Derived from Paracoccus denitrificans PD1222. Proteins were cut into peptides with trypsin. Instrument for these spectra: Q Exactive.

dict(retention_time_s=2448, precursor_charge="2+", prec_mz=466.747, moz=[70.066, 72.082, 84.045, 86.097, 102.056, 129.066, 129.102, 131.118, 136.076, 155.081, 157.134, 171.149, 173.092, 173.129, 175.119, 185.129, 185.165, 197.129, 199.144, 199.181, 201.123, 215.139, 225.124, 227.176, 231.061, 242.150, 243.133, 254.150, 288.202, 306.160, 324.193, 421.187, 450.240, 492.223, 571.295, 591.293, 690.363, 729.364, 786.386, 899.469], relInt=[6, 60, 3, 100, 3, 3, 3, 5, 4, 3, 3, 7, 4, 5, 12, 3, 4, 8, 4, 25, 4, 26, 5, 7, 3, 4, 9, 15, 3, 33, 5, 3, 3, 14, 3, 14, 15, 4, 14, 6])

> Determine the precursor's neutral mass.
931.479 Da; that is (m/z − 1.00728) times 2.

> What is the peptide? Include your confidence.
#1 EIVVADMR, probability 99%

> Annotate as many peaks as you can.
| m/z | ion |
|---|---|
| 175.119 | y1 |
| 306.160 | y2 |
| 421.187 | y3 |
| 492.223 | y4 |
| 591.293 | y5 |
| 690.363 | y6 |
| 243.133 | b2 |
| 225.124 | b2-H2O |
| 324.193 | b3-H2O |
| 102.056 | a1 |
| 215.139 | a2 |
| 171.149 | int. VV-CO |
| 199.144 | int. VV |
| 72.082 | Imm-V |
| 84.045 | Imm-E-H2O |
| 86.097 | Imm-L/I |